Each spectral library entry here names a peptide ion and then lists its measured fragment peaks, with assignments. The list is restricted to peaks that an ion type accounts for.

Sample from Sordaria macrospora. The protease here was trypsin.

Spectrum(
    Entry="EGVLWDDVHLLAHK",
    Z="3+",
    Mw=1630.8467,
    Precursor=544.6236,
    data=[(129.102, 45, "y1-H2O"), (130.087, 22, "y1-NH3"), (147.113, 34, "y1"), (159.091, 100, "imm W"), (169.061, 34, "b2-H2O"), (185.165, 17, "int. VL-CO"), (187.071, 57, "b2"), (209.103, 12, "int. AH"), (213.159, 4, "int. VL"), (231.062, 4, "int. DD"), (237.134, 6, "int. VH"), (251.150, 5, "int. HL"), (258.146, 8, "a3"), (266.161, 26, "y2-H2O"), (268.129, 19, "b3-H2O"), (272.176, 25, "int. LW-CO"), (284.171, 37, "y2"), (286.139, 33, "b3"), (300.170, 22, "int. LW"), (302.114, 13, "int. WD"), (322.186, 4, "int. LAH"), (337.196, 4, "y3-H2O"), (355.208, 23, "y3"), (359.720, 13, "y6^2"), (381.213, 11, "b4-H2O"), (409.256, 12, "y7^2"), (417.141, 26, "int. WDD"), (435.273, 15, "int. HLLA"), (450.283, 8, "y4-H2O"), (465.243, 4, "int. DVHL"), (466.770, 11, "y8^2"), (467.190, 17, "int. DDVH"), (468.295, 30, "y4"), (524.282, 42, "y9^2"), (567.292, 18, "b5-H2O"), (581.377, 58, "y5"), (608.323, 6, "y10-H2O^2"), (608.808, 28, "y10-NH3^2"), (617.323, 46, "y10^2"), (673.862, 16, "y11^2"), (718.434, 67, "y6"), (817.511, 20, "y7"), (932.534, 29, "y8"), (1029.535, 26, "y9-H2O"), (1047.556, 74, "y9"), (1233.625, 10, "y10")]
)
Assignment confidence: very high

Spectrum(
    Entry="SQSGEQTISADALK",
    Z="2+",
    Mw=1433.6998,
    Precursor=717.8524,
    data=[(101.070, 5, "imm Q"), (102.055, 4, "imm E"), (129.103, 19, "y1-H2O"), (130.086, 12, "y1-NH3"), (147.113, 20, "y1"), (188.103, 3, "a2"), (199.071, 20, "b2-NH3"), (216.098, 96, "b2"), (256.093, 3, "int. SGE-H2O"), (258.107, 3, "int. ADA"), (260.196, 7, "y2"), (274.103, 7, "int. SGE"), (285.119, 4, "b3-H2O"), (286.102, 3, "b3-NH3"), (303.130, 19, "b3"), (331.234, 20, "y3"), (342.141, 3, "b4-H2O"), (345.140, 5, "int. SADA"), (360.150, 3, "b4"), (402.162, 5, "int. QSGE"), (446.259, 18, "y4"), (489.188, 6, "b5"), (517.296, 12, "y5"), (604.329, 73, "y6"), (818.465, 61, "y8"), (928.501, 5, "y9-H2O"), (929.487, 16, "y9-NH3"), (946.510, 34, "y9"), (1075.558, 13, "y10"), (1132.577, 40, "y11"), (1201.597, 9, "y12-H2O"), (1219.618, 100, "y12")]
)
Assignment confidence: high

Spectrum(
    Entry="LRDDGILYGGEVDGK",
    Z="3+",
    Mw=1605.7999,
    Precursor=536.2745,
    data=[(115.049, 3, "int. GG"), (129.102, 6, "y1-H2O"), (130.086, 1, "y1-NH3"), (136.076, 86, "imm Y"), (147.113, 3, "y1"), (186.124, 3, "y2-H2O"), (187.072, 3, "int. GE"), (193.097, 2, "int. YG-CO"), (204.134, 24, "y2"), (221.093, 5, "int. YG"), (244.093, 9, "int. GGE"), (249.160, 9, "int. LY-CO"), (253.166, 2, "b2-NH3"), (270.193, 2, "b2"), (277.155, 2, "int. LY"), (278.114, 2, "int. YGG"), (286.141, 1, "int. DGI"), (301.150, 3, "y3-H2O"), (319.161, 22, "y3"), (343.160, 3, "int. GGEV"), (400.219, 2, "y4-H2O"), (401.170, 1, "int. DDGI"), (407.155, 4, "int. YGGE"), (412.695, 2, "y8^2"), (418.230, 14, "y4"), (500.248, 11, "b4"), (529.265, 2, "y5-H2O"), (540.243, 1, "b5-NH3"), (547.274, 5, "y5"), (557.268, 37, "b5"), (604.295, 21, "y6"), (642.357, 48, "a6"), (661.317, 90, "y7"), (670.352, 100, "b6"), (755.441, 33, "a7"), (783.436, 74, "b7"), (806.371, 3, "y8-H2O"), (824.380, 54, "y8"), (918.506, 3, "a8"), (937.464, 6, "y9"), (946.499, 2, "b8")]
)
Assignment confidence: very high

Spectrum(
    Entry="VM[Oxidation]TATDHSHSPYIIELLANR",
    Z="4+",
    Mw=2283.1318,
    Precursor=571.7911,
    data=[(175.119, 16, "y1"), (183.114, 2, "b2-CH4SO"), (199.181, 10, "int. II-CO"), (215.139, 10, "int. IE-CO"), (225.124, 3, "int. IE-H2O"), (227.174, 2, "int. II"), (233.128, 12, "int. PY-CO"), (237.144, 2, "y4^2"), (243.133, 17, "int. IE"), (247.110, 14, "b2"), (261.125, 9, "int. PY"), (272.137, 8, "y2-NH3"), (289.162, 12, "y2"), (320.160, 2, "a3"), (330.146, 2, "b3-H2O"), (338.208, 1, "int. IIE-H2O"), (343.173, 7, "y3-NH3"), (348.158, 7, "b3"), (356.219, 3, "int. IIE"), (360.198, 87, "y3"), (374.210, 4, "int. PYI"), (456.252, 3, "y4-NH3"), (473.281, 95, "y4"), (569.342, 2, "y5-NH3"), (586.366, 89, "y5"), (590.750, 3, "b11^2"), (697.407, 10, "y6-H2O"), (715.414, 100, "y6"), (828.489, 36, "y7"), (849.888, 3, "b15^2"), (941.578, 3, "y8"), (996.412, 14, "b9"), (1065.440, 16, "b10-H2O"), (1083.447, 44, "b10"), (1279.573, 7, "b12-CH4SO"), (1315.570, 21, "a12"), (1325.555, 14, "b12-H2O"), (1343.568, 69, "b12"), (1456.652, 56, "b13")]
)
Assignment confidence: very high

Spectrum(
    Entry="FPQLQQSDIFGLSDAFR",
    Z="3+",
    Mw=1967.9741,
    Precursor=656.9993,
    data=[(143.118, 5, "int. GL-CO"), (158.092, 3, "y1-NH3"), (171.112, 4, "int. GL"), (175.119, 12, "y1"), (201.124, 4, "int. LS"), (205.096, 4, "int. FG"), (226.118, 7, "int. PQ"), (373.182, 4, "b3"), (393.224, 28, "y3"), (456.728, 4, "y8^2"), (508.251, 17, "y4"), (595.282, 69, "y5"), (614.329, 9, "b5"), (708.365, 17, "y6"), (742.391, 4, "b6"), (765.387, 100, "y7"), (912.456, 55, "y8"), (944.447, 84, "b8")]
)
Assignment confidence: very high

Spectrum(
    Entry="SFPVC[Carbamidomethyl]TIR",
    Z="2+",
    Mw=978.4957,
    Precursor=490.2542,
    data=[(70.065, 42, "imm P"), (72.081, 6, "imm V"), (86.097, 7, "imm L/I"), (120.081, 15, "imm F"), (133.043, 1, "imm C(cam)"), (169.133, 39, "int. PV-CO"), (175.118, 11, "y1"), (197.128, 16, "int. PV"), (207.112, 100, "a2"), (235.106, 11, "b2"), (288.201, 3, "y2"), (357.157, 4, "int. PVC[Carbamidomethyl]"), (373.203, 28, "y6^2"), (389.250, 8, "y3"), (532.250, 3, "y4-NH3"), (549.280, 60, "y4"), (648.349, 29, "y5"), (728.374, 1, "y6-NH3"), (745.400, 72, "y6")]
)
Assignment confidence: very high